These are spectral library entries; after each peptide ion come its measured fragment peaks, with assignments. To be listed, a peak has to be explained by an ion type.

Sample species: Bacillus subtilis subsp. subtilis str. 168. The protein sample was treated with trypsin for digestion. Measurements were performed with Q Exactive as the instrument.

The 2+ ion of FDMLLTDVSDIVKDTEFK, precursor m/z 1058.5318
peak(104.053, 49.56) "imm. M"
peak(120.081, 27.32) "imm. F"
peak(129.102, 16.14) "y1-H2O"
peak(147.113, 16.92) "y1"
peak(199.179, 4.30) "internal-LL-CO"
peak(215.139, 5.91) "internal-LT"
peak(217.137, 15.12) "internal-ML-CO"
peak(227.175, 8.36) "internal-LL"
peak(228.172, 3.62) "internal-VK"
peak(245.133, 13.89) "internal-ML"
peak(263.103, 60.11) "b2"
peak(294.180, 31.47) "y2"
peak(358.216, 4.68) "internal-MLL"
peak(360.158, 13.21) "internal-DML"
peak(376.138, 5.22) "b3-H2O"
peak(394.143, 100.00) "b3"
peak(479.233, 19.95) "a4"
peak(507.229, 27.42) "b4"
peak(524.272, 9.20) "y4"
peak(620.311, 8.75) "b5"
peak(621.300, 4.45) "y5-H2O"
peak(639.300, 12.26) "y5"
peak(721.357, 6.62) "b6"
peak(767.389, 27.10) "y6"
peak(861.971, 4.75) "y15++"
peak(866.457, 20.41) "y7"
peak(979.529, 5.50) "y8"
peak(1094.564, 10.82) "y9"
peak(1181.609, 30.66) "y10"
peak(1280.664, 15.69) "y11"
peak(1395.690, 17.65) "y12"
peak(1496.741, 73.24) "y13"
peak(1609.816, 28.81) "y14"
peak(2116.055, 33.15) "p"
Assignment confidence: 99%

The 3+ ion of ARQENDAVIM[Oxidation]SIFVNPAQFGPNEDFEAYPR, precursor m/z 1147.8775
peak(120.081, 18.65) "imm. F"
peak(141.102, 6.93) "internal-PA-CO"
peak(169.098, 7.56) "internal-PA"
peak(175.119, 10.40) "y1"
peak(212.104, 15.25) "internal-NP"
peak(219.150, 11.82) "internal-FV-CO"
peak(247.145, 10.50) "internal-FV"
peak(261.127, 12.20) "internal-IM[Oxidation]"
peak(272.172, 40.99) "y2"
peak(283.142, 10.28) "internal-NPA"
peak(297.157, 29.76) "internal-PAQ"
peak(330.149, 20.43) "internal-IM[Oxidation]S-H2O"
peak(348.158, 7.12) "internal-IM[Oxidation]S"
peak(361.188, 3.72) "internal-FVN"
peak(411.196, 8.24) "internal-NPAQ"
peak(435.234, 15.14) "y3"
peak(499.259, 7.87) "b9++"
peak(506.273, 14.09) "y4"
peak(663.828, 4.27) "b12-H2O++"
peak(664.320, 5.96) "b12-NH3++"
peak(714.317, 18.88) "b6"
peak(782.379, 14.79) "y6"
peak(785.361, 10.85) "b7"
peak(860.896, 4.78) "y15-NH3++"
peak(884.427, 45.17) "b8"
peak(897.425, 4.64) "y7"
peak(997.518, 24.23) "b9"
peak(1144.536, 15.05) "b10"
peak(1199.602, 4.38) "b22-H2O++"
peak(1213.559, 29.98) "b11-H2O"
peak(1231.579, 15.77) "b11"
peak(1237.549, 38.60) "y10"
peak(1294.576, 100.00) "y11"
peak(1344.658, 18.01) "b12"
peak(1441.632, 73.29) "y12"
peak(1491.699, 4.43) "b13"
peak(1552.652, 4.47) "y13-NH3"
peak(1569.695, 14.07) "y13"
peak(1590.800, 13.22) "b14"
peak(1704.839, 8.64) "b15"
peak(1737.781, 61.82) "y15"
peak(1851.857, 11.15) "y16"
Assignment confidence: 99%

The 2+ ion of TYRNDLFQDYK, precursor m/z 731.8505
peak(101.071, 10.91) "imm. Q"
peak(120.081, 20.62) "imm. F"
peak(129.102, 100.00) "y1-H2O"
peak(136.076, 60.79) "imm. Y"
peak(216.099, 2.49) "internal-QD-CO"
peak(237.124, 13.53) "a2"
peak(244.093, 8.30) "internal-QD"
peak(292.166, 11.80) "y2-H2O"
peak(310.176, 92.83) "y2"
peak(391.160, 5.24) "internal-FQD"
peak(425.204, 12.39) "y3"
peak(536.239, 4.58) "y4-NH3"
peak(553.262, 4.72) "y4"
peak(650.288, 24.57) "b5"
peak(763.374, 14.26) "b6"
peak(882.442, 3.02) "a7"
peak(910.434, 19.48) "b7"
peak(1038.506, 4.85) "b8"
peak(1042.495, 3.54) "y8"
peak(1136.509, 2.81) "b9-NH3"
peak(1153.528, 86.28) "b9"
peak(1316.585, 4.83) "b10"
Assignment confidence: 99%